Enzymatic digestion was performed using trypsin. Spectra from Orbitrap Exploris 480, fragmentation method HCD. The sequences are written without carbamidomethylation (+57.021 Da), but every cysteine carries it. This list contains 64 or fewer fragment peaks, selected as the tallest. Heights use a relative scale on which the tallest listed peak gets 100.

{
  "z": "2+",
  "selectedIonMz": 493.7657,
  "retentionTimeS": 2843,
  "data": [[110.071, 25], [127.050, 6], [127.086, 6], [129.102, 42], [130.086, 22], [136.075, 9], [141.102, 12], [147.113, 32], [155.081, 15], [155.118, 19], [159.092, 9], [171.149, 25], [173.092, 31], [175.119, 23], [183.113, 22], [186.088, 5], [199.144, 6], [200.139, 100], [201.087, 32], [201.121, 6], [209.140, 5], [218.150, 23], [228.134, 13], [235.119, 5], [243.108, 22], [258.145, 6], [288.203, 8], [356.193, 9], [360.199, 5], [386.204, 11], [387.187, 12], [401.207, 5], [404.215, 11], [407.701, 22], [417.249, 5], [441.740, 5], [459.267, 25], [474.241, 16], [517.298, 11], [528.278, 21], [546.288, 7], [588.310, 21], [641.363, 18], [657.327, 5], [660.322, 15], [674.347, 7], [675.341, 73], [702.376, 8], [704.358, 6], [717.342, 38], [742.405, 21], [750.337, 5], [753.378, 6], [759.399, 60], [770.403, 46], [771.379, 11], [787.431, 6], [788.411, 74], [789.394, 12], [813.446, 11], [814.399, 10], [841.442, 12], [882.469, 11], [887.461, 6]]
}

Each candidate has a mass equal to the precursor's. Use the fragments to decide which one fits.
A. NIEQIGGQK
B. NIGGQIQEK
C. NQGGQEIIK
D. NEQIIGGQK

Best fit: B
In terms of matched b and y ions, the counts are 3 for A, 6 for B, 2 for C and 1 for D.

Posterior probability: 0.99
Ions assigned: 129.102 y1-H2O; 130.086 y1-NH3; 147.113 y1; 200.139 a2; 228.134 b2; 243.108 int GGQ; 258.145 y2-H2O; 356.193 int IGGQ; 386.204 y3-H2O; 387.187 y3-NH3; 404.215 y3; 517.298 y4; 702.376 y6; 759.399 y7
Likely co-fragmented peptide: GDPGWNGQR, 2+, precursor 493.73. Ions: 175.119 y1; 360.199 y3; 474.241 y4; 660.322 y5; 717.342 y6; 814.399 y7